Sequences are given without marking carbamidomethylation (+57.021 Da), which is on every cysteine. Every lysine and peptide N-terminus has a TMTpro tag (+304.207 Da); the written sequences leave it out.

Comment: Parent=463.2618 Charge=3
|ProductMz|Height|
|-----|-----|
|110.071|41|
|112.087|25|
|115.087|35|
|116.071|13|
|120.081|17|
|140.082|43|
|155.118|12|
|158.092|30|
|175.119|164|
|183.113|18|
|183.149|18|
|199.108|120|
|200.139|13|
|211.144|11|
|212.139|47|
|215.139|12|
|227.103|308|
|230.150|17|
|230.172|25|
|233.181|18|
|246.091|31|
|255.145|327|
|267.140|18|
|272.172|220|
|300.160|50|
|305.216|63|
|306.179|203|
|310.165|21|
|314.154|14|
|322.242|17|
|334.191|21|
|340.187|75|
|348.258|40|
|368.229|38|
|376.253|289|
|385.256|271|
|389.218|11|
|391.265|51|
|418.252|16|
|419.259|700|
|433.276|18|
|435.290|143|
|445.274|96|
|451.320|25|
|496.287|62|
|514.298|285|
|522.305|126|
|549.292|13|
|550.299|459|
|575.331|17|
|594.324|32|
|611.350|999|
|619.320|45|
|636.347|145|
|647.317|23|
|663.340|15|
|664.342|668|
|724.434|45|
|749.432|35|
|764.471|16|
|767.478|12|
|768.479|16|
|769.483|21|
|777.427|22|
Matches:
1. NMNLPEIPR | near certain
Mods: only the fixed ones
Error: +1.6 ppm
Bonds covered: 8 of 8
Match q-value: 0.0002
Protein match: AP-3 complex subunit sigma-1 (AP3S1, Q92572)
Protein positions: 167-175
Organism: Homo sapiens
Precursor neutral mass: 1386.764 Da
Residues whose order the peaks leave open: none
Fragment matches:
112.087 → imm R-NH3
158.092 → y1-NH3
175.119 → y1
183.149 → internal LP-CO
199.108 → internal PE-CO
211.144 → internal LP
227.103 → internal PE
246.091 → internal MN
255.145 → y2-NH3
272.172 → y2
305.216 → cleaved tag
306.179 → y5 2+
340.187 → internal LPE
368.229 → y3-NH3
385.256 → y3
391.265 → a1
419.259 → b1
496.287 → y4-H2O
514.298 → y4
522.305 → a2
550.299 → b2
594.324 → y5-NH3
611.350 → y5
636.347 → a3
647.317 → b3-NH3
664.342 → b3
724.434 → y6
749.432 → a4
777.427 → b4

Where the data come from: Sample origin: Homo sapiens. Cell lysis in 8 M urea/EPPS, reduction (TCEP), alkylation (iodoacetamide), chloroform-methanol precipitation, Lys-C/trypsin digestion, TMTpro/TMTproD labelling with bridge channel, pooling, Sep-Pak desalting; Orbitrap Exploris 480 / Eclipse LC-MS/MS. The digestion used trypsin. The fragmentation method was HCD.